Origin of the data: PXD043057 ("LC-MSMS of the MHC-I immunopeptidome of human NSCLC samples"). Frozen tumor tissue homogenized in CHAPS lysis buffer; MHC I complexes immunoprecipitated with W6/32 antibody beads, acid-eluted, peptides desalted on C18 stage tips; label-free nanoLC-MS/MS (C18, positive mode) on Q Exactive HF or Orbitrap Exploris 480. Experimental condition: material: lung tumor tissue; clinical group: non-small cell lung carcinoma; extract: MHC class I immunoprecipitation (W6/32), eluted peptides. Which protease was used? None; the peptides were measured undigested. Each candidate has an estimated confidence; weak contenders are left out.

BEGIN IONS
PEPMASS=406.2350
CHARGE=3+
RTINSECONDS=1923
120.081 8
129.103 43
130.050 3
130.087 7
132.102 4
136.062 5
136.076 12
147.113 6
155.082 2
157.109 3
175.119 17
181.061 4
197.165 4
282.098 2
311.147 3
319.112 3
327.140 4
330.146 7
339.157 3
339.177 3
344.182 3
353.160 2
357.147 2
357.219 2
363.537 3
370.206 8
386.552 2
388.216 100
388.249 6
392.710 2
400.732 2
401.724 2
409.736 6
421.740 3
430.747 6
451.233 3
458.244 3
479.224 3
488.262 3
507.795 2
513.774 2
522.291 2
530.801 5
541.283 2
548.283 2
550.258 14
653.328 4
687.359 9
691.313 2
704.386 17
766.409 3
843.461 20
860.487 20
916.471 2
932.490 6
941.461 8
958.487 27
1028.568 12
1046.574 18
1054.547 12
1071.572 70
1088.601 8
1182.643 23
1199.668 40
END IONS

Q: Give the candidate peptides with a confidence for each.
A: KLDRPRFER
ID confidence: very high

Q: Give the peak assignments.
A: y8-NH3+ = 1071.57 | y7-NH3+ = 958.49 | y6-NH3+ = 843.46 | y6+ = 860.49 | y5+ = 704.39 | y1+ = 175.12 | y5-NH3+ = 687.36 | y8+ = 1088.60 | immonium F = 120.08 | y6++ = 430.75 | y1-H2O+ = 157.11 | y8+++ = 363.54 | y6-H2O++ = 421.74 | y7++ = 488.26 | y3+ = 451.23 | y5-NH3++ = 344.18